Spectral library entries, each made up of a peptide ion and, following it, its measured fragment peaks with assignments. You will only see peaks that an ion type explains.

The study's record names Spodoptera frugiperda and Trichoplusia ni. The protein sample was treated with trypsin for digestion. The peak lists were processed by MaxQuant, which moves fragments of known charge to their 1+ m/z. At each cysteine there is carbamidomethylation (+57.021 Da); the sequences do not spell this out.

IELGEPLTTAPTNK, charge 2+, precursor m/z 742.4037
<peaks>
(141.102, 5) [internal-AP-CO]
(169.098, 7) [internal-AP]
(171.113, 5) [internal-LG]
(187.072, 6) [internal-GE]
(215.139, 26) [a2]
(225.122, 4) [b2-H2O]
(243.134, 40) [b2]
(261.155, 3) [y2]
(294.181, 4) [internal-PLT-H2O]
(300.155, 15) [internal-ELG]
(312.193, 3) [internal-PLT]
(356.219, 4) [b3]
(413.240, 4) [b4]
(429.199, 8) [internal-ELGE]
(441.245, 4) [y4-H2O]
(442.232, 4) [y4-NH3]
(459.257, 51) [y4]
(484.276, 3) [internal-PLTTA]
(530.294, 12) [y5]
(631.345, 9) [y6]
(732.390, 18) [y7]
(845.468, 4) [y8]
(924.522, 3) [y9-H2O]
(942.526, 100) [y9]
(1071.568, 4) [y10]
(1128.591, 26) [y11]
(1241.675, 22) [y12]
</peaks>
Confidence: very strong

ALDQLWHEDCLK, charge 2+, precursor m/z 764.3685
<peaks>
(129.102, 16) [y1-H2O]
(130.086, 8) [y1-NH3]
(147.113, 26) [y1]
(157.134, 40) [a2]
(159.092, 6) [Imm-W]
(185.129, 29) [b2]
(244.093, 22) [internal-DQ]
(300.156, 15) [b3]
(357.176, 7) [internal-LDQ]
(420.224, 14) [y3]
(428.214, 17) [b4]
(541.299, 8) [b5]
(664.297, 27) [y5]
(672.307, 8) [y10++]
(727.377, 5) [b6]
(801.355, 78) [y6]
(864.436, 5) [b7]
(987.438, 100) [y7]
(1100.519, 32) [y8]
(1343.607, 15) [y10]
(1527.736, 89) [parent]
</peaks>
Confidence: very strong

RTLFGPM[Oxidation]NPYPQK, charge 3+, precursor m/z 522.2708
<peaks>
(120.081, 8) [Imm-F]
(129.102, 15) [y1-H2O]
(136.076, 13) [Imm-Y]
(147.113, 11) [y1]
(316.675, 8) [y5++]
(371.240, 9) [b3]
(372.225, 48) [y3]
(518.309, 10) [b4]
(535.289, 8) [y4]
(575.331, 100) [b5]
(632.344, 23) [y5]
(746.386, 12) [y6]
(819.417, 7) [b7]
(933.461, 8) [b8]
</peaks>
Confidence: very strong

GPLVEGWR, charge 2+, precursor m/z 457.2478
<peaks>
(127.087, 32) [a2]
(155.082, 51) [b2]
(158.093, 2) [y1-NH3]
(159.092, 3) [Imm-W]
(175.119, 8) [y1]
(183.150, 8) [internal-PL-CO]
(211.144, 5) [internal-PL]
(240.171, 9) [a3]
(244.108, 2) [internal-GW]
(250.156, 2) [b3-H2O]
(268.166, 26) [b3]
(339.239, 9) [a4]
(344.173, 3) [y2-NH3]
(361.200, 2) [y2]
(367.235, 2) [b4]
(401.194, 3) [y3-NH3]
(418.220, 33) [y3]
(529.253, 4) [y4-H2O]
(530.239, 4) [y4-NH3]
(547.263, 73) [y4]
(629.307, 2) [y5-NH3]
(646.332, 100) [y5]
(759.416, 72) [y6]
(856.469, 8) [y7]
</peaks>
Confidence: very strong

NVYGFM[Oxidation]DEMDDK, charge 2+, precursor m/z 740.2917
<peaks>
(120.081, 9) [Imm-F]
(129.102, 2) [y1-H2O]
(136.076, 23) [Imm-Y]
(147.113, 4) [y1]
(186.124, 100) [a2]
(214.119, 28) [b2]
(262.141, 14) [y2]
(508.205, 14) [y4]
(515.194, 3) [internal-YGFM[Oxidation]]
(633.739, 8) [y10++]
(637.253, 8) [y5]
(752.280, 12) [y6]
(899.318, 13) [y7]
(1039.407, 42) [y9-CH4SO]
(1046.385, 10) [y8]
(1202.471, 51) [y10-CH4SO]
(1266.463, 46) [y10]
</peaks>
Confidence: very strong